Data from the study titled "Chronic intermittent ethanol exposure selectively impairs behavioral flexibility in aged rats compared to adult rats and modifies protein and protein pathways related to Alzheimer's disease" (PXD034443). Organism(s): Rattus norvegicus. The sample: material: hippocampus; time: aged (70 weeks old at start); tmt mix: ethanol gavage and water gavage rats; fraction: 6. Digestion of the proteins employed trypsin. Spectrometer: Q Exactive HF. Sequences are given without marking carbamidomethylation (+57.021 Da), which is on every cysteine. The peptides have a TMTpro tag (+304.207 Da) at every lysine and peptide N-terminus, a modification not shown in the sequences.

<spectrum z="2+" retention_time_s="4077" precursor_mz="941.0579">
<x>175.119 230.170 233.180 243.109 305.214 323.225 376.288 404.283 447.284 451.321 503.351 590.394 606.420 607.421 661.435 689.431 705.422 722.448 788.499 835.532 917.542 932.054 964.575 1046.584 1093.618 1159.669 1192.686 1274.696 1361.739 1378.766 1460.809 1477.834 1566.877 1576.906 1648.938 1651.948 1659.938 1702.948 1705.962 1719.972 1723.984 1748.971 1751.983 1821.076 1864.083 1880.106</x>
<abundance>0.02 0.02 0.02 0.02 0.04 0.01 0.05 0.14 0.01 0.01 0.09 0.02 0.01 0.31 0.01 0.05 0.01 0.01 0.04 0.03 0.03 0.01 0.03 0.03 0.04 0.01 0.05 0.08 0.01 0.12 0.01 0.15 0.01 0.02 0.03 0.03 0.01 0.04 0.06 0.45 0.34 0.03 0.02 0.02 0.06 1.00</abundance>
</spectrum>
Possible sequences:
- VVWVEELDKR - uncertain
- VVWVEEIDKR - uncertain
Marked peaks, assuming the first: 175.12 y1, 305.21 tag ion, 376.29 a1, 404.28 b1, 503.35 b2, 590.39 y2-NH3, 607.42 y2, 661.44 a3, 689.43 b3, 705.42 y3-NH3, 722.45 y3, 788.50 b4, 835.53 y4, 917.54 b5, 932.05 prec-H2O++, 964.58 y5, 1046.58 b6, 1093.62 y6, 1159.67 b7, 1192.69 y7, 1274.70 b8, 1361.74 y8-NH3, 1378.77 y8, 1460.81 y9-NH3, 1477.83 y9